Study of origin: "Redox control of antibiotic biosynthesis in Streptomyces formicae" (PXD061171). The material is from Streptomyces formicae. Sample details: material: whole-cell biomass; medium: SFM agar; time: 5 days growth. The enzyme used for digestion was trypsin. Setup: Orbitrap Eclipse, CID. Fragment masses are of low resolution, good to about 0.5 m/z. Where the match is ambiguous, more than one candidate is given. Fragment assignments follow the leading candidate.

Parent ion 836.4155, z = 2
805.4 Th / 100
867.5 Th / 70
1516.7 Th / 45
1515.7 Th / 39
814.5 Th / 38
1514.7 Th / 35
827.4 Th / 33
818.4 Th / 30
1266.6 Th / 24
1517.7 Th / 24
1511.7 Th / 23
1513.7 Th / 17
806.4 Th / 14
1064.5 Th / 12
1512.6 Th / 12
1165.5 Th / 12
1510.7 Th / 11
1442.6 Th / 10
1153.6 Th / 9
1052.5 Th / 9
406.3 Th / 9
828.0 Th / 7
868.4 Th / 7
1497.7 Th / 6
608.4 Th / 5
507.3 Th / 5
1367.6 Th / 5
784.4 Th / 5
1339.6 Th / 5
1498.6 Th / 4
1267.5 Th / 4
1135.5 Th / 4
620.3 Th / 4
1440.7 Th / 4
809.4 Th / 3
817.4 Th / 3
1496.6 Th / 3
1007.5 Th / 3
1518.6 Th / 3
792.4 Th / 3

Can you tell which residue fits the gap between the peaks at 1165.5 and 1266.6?
That is a gap of 101.1, so it matches threonine (T) (residue mass 101.0).

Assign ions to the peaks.
620.3 y5
805.4 y7 +GQ
1007.5 y9 +SD
1064.5 y10 +G
1165.5 y11 +T
1266.6 y12 +T
406.3 b1 +(tmtpro)-T
507.3 b2 +T
608.4 b3 +T
867.5 b6 +GSD
1052.5 b8 +GQ
1153.6 b9 +T
1339.6 b10 +W
1440.7 b11 +T
1497.7 b12 +G
1135.5 b9-H2O
827.4 parent-H2O++
806.4 y7 M+1
868.4 b6 M+1
1267.5 y12 M+1
1498.6 b12 M+1

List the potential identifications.
(tmtpro)-TTTGSDGQTWTGR (confident)

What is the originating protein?
Uncharacterized protein (KY5_5092c, A0A291QE77), residues 90 to 102.

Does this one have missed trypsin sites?
The peptide contains none.

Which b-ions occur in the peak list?
b1, b2, b3, b6, b8, b9, b10, b11 and b12.